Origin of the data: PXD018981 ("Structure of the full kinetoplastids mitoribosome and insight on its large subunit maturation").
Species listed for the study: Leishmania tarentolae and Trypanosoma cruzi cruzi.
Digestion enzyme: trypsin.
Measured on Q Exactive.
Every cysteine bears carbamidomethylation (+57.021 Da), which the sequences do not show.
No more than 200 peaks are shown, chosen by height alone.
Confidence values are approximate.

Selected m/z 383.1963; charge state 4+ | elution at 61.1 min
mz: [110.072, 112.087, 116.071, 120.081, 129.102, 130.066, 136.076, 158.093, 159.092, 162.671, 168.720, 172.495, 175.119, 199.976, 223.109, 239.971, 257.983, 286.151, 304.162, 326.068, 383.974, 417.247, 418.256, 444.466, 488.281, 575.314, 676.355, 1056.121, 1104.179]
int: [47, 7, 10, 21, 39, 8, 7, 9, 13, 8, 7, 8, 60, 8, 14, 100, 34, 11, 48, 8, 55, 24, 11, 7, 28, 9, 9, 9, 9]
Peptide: MKDRWHTSALER
Probability correct: 0.98
Alternatives: n/a
Explained intensity: 42%
Protein: Enoyl-CoA hydratase/isomerase domain-containing protein (LtaPh_3633800, A0A640KUU3)
Protein positions: 502-513
Order taken from the database: M1-H6
Fragment assignments:
y1	175.12
y2	304.16
y3	417.25
y4	488.28
y5	575.31
y6	676.36
y1-NH3	158.09
y2-H2O	286.15
immonium H	110.07
immonium R-NH3	112.09
immonium W	159.09